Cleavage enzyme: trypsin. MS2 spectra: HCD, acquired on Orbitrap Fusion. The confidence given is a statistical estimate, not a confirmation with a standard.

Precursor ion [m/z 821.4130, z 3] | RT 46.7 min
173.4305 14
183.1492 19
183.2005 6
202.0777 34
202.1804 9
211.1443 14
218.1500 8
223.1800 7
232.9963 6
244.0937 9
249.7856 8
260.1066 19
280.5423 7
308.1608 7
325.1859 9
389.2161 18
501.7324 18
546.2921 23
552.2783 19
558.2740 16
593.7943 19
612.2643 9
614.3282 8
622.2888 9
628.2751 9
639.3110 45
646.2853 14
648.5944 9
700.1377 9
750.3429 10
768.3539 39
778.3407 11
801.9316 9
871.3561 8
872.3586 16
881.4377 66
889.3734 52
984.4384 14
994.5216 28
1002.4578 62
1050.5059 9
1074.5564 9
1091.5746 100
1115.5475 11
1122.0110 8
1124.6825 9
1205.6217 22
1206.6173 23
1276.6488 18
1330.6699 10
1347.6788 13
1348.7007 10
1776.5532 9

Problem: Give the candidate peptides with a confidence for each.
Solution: MQGSLEDQIIAANPLLESYGNAK 99%

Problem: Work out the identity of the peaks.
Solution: 218.15 (y2); 389.22 (y4); 552.28 (y5); 639.31 (y6); 768.35 (y7); 881.44 (y8); 994.52 (y9); 1091.57 (y10); 546.29 (y10²⁺); 1205.62 (y11); 1276.65 (y12); 260.11 (b2); 646.29 (b6); 889.37 (b8); 1002.46 (b9); 1115.55 (b10); 622.29 (y6-NH3); 750.34 (y7-H2O); 1074.56 (y10-NH3); 1330.67 (y13-NH3); 628.28 (b6-H2O); 871.36 (b8-H2O); 984.44 (b9-H2O); 183.15 (internal PL-CO); 211.14 (internal PL); 244.09 (internal DQ); 325.19 (internal NPL); 1206.62 (y11 iso1)

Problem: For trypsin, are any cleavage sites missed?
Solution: There are none.

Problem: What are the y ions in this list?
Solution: y2, y4, y5, y6, y7, y8, y9, y10, y11 and y12.